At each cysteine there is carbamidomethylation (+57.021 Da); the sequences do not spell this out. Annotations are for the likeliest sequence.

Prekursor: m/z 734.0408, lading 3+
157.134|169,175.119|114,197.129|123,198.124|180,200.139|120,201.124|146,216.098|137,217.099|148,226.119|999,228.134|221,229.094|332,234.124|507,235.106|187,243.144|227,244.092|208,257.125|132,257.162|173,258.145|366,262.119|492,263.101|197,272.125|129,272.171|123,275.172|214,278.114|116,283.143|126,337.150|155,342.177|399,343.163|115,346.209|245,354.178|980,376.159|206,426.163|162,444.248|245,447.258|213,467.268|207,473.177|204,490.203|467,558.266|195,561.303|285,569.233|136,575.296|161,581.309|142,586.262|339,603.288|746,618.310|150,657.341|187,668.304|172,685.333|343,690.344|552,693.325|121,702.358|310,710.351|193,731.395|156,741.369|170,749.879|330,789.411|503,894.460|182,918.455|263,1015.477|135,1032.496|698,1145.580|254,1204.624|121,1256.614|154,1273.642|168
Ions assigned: 275.172: y2 +QK; 346.209: y3 +A; 447.258: y4 +T; 561.303: y5 +N; 690.344: y6 +E; 789.411: y7 +V; 918.455: y8 +E; 1032.496: y9 +N; 1145.580: y10 +L; 1273.642: y11 +Q; 749.879: y13 2+ +PQ; 262.119: b2 +NF; 376.159: b3 +N; 490.203: b4 +N; 603.288: b5 +I; 702.358: b6 +V; 257.162: y2-H2O; 258.145: y2-NH3; 1015.477: y9-NH3; 1256.614: y11-NH3; 741.369: y13-NH3 2+; 473.177: b4-NH3; 586.262: b5-NH3; 685.333: b6-NH3; 234.124: a2; 575.296: a5; 197.129: int(VP); 198.124: int(PQ-CO); 200.139: int(NI-CO); 216.098: int(NT); 226.119: int(PQ); 228.134: int(NI); 229.094: int(NN); 244.092: int(NE); 257.125: int(QQ); 342.177: int(NNI); 343.163: int(NEV); 354.178: int(PQQ); 581.309: int(PQQLN); 710.351: int(PQQLNE)
Sequence: NFNNIVPQQLNEVENTAQK, very high
Modified residues: none; Chemical formula: C94H150N28O33; Theoretical neutral mass: 2199.0920 Da; Precursor error: +3.9 ppm; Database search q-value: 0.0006; Neutral mass: 2199.101 Da

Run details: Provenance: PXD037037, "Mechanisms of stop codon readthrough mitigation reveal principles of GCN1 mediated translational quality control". The study covers Caenorhabditis elegans and Homo sapiens. Digestion protease: trypsin. Acquisition details: instrument Q Exactive HF, fragmentation HCD.